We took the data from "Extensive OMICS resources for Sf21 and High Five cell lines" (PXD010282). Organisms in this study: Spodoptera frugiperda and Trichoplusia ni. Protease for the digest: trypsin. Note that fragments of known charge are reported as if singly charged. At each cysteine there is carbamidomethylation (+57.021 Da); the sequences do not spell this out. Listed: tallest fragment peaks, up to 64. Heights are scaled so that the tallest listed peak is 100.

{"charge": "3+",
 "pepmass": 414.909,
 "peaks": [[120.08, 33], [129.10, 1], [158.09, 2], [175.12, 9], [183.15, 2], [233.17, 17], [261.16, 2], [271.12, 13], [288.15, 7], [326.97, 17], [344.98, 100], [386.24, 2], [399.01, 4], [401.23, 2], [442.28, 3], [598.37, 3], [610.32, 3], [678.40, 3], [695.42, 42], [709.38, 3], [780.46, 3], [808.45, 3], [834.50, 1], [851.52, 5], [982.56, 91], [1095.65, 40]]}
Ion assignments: immonium F = 120.08 | y1-NH3 = 158.09 | y1 = 175.12 | a2 = 233.17 | b2 = 261.16 | internal MR = 288.15 | internal IMR = 401.23 | y5 = 598.37 | y6-NH3 = 678.40 | y6 = 695.42 | y7-NH3 = 834.50 | y7 = 851.52 | y8 = 982.56 | y9 = 1095.65
Sequence: FIMRPPQVVR 99%
Chemical formula: C57H95N17O12S
Matched intensity: 63%
Bonds covered: 6 of 9
Measured neutral mass: 1241.705 Da
Residues the ladder does not order: P6-V9